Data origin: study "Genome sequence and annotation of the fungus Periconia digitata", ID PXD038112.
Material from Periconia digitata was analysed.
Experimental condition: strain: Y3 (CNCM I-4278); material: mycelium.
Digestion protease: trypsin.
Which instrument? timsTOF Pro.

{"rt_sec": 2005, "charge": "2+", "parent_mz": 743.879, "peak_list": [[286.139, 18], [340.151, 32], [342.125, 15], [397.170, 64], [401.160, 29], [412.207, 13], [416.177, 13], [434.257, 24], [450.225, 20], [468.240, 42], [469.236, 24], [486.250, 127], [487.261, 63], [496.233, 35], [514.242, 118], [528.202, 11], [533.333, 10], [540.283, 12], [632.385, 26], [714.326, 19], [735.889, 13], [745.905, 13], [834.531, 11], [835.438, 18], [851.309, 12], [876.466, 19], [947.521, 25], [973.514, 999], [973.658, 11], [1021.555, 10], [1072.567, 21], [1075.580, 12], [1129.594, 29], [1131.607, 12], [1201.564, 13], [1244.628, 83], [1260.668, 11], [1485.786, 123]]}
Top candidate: ELDGVPEDVVSSLK
Confidence: confident, 99%
Modified residues: none
Matched intensity: 78%
Cleavages seen: 8 of 13
Organism: Periconia digitata
Observed mass: 1485.743 Da
Order taken from the database: E1-L2, E7-D8, S11-K14
Ion assignments: {"286.14": "internal LDG", "340.15": "b3-H2O", "342.13": "internal PED", "397.17": "b4-H2O", "434.26": "y4", "486.25": "a5", "487.26": "y9++", "496.23": "b5-H2O", "514.24": "b5", "533.33": "y5", "632.39": "y6", "876.47": "y8", "973.51": "y9", "1072.57": "y10", "1129.59": "y11", "1244.63": "y12"}